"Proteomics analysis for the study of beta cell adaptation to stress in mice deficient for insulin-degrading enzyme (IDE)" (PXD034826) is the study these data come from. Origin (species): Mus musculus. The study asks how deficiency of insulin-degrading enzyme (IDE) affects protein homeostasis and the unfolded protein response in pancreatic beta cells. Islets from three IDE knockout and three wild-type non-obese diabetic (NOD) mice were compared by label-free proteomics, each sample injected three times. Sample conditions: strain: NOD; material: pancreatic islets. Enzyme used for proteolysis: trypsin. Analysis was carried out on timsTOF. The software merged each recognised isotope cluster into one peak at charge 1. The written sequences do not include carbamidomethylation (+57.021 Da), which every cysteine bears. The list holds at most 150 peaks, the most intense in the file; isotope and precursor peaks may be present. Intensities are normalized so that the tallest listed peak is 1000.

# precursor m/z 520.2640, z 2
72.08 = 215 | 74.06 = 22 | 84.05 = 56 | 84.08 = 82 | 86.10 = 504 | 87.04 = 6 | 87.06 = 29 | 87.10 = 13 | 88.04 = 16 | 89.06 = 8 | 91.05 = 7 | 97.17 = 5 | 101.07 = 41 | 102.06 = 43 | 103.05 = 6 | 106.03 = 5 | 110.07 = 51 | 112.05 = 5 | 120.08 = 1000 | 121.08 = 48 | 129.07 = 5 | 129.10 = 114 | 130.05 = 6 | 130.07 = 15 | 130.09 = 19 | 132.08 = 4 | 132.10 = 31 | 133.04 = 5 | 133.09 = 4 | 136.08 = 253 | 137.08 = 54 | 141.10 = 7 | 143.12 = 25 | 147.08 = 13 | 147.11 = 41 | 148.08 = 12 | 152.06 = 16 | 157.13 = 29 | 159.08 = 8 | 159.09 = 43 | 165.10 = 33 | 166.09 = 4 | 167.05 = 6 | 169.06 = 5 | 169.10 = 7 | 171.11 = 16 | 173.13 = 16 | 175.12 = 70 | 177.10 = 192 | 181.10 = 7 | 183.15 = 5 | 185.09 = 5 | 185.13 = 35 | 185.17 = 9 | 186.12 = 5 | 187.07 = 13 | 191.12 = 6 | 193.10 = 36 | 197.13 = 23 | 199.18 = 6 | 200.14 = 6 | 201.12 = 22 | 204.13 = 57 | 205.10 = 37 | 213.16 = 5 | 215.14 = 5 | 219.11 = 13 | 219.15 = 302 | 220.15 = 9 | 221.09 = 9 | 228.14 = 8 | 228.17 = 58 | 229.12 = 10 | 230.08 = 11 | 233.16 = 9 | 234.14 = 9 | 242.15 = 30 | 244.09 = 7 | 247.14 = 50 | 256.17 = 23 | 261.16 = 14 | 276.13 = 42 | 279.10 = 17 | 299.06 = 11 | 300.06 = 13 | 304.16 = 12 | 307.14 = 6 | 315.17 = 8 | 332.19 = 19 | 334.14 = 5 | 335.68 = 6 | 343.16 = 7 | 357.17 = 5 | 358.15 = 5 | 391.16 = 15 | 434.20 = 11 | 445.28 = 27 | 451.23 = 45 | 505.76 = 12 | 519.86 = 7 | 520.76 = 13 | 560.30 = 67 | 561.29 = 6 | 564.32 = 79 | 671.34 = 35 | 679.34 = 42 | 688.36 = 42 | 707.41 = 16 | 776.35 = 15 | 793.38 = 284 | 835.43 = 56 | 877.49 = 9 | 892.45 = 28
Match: GFFQDLQGK
Probability correct: 95%
Intensity explained: 52%
Bond coverage: 7 of 8
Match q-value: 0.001
From protein: Protein disulfide-isomerase A2 (Pdia2, D3Z6P0)
Protein's organism: Mus musculus
Observed mass: 1038.513 Da
Termini: one end was not made by the enzyme
Order not fixed by the main ion series: G1-F2
Ion assignments:
* 84.05 = immonium Q-NH3
* 84.08 = immonium K-NH3
* 86.10 = immonium L/I
* 87.10 = immonium L/I 13C
* 88.04 = immonium D
* 101.07 = immonium Q
* 120.08 = immonium F
* 121.08 = immonium F 13C
* 129.10 = y1-H2O
* 130.09 = y1-NH3
* 147.11 = y1
* 177.10 = a2
* 186.12 = y2-H2O
* 201.12 = internal DL-CO
* 204.13 = y2
* 205.10 = b2
* 229.12 = internal DL
* 242.15 = internal LQ
* 244.09 = internal QD
* 276.13 = internal FQ
* 315.17 = y3-NH3
* 332.19 = y3
* 335.68 = y6-H2O^2+
* 357.17 = internal QDL
* 391.16 = internal FQD
* 445.28 = y4
* 560.30 = y5
* 671.34 = y6-NH3
* 688.36 = y6
* 835.43 = y7